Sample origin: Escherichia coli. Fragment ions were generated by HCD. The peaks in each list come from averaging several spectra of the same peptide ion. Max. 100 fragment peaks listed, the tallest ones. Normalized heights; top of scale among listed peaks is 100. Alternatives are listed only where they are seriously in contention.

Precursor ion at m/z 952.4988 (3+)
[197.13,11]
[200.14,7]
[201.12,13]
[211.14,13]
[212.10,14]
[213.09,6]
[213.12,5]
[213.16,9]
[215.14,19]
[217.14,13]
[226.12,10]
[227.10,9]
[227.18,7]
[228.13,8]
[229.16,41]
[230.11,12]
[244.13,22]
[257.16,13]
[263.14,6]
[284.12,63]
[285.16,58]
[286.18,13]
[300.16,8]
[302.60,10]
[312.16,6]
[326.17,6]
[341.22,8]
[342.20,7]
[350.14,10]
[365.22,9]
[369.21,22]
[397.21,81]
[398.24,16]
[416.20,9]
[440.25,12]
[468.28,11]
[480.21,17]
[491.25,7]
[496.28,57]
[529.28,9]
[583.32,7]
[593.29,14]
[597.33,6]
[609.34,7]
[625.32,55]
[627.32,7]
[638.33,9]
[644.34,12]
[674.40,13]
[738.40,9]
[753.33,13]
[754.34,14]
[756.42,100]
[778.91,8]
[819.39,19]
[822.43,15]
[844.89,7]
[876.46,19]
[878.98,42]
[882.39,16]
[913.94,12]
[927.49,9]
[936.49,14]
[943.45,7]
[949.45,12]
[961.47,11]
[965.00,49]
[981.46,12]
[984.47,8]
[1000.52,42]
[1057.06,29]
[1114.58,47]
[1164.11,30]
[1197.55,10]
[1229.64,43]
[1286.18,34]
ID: NAVIMVDLAGDISPLLELDSDTLRER 0.99
Molecular formula: C122H207N33O43S; Intensity explained: 35%; Bonds covered: 13 of 25; Species: Escherichia coli; Order not fixed by the main ion series: N1-V3, P14-D19, S20-D21, T22-R26
Fragment annotation:
mz,ion
674.40,y5
876.46,y7
778.91,y13++
822.43,y14++
878.98,y15++
936.49,y16++
965.00,y17++
1000.52,y18++
1057.06,y19++
1114.58,y20++
1164.11,y21++
1229.64,y22++
1286.18,y23++
285.16,b3
398.24,b4
529.28,b5
927.49,b9
257.16,a3
300.16,internal-DLA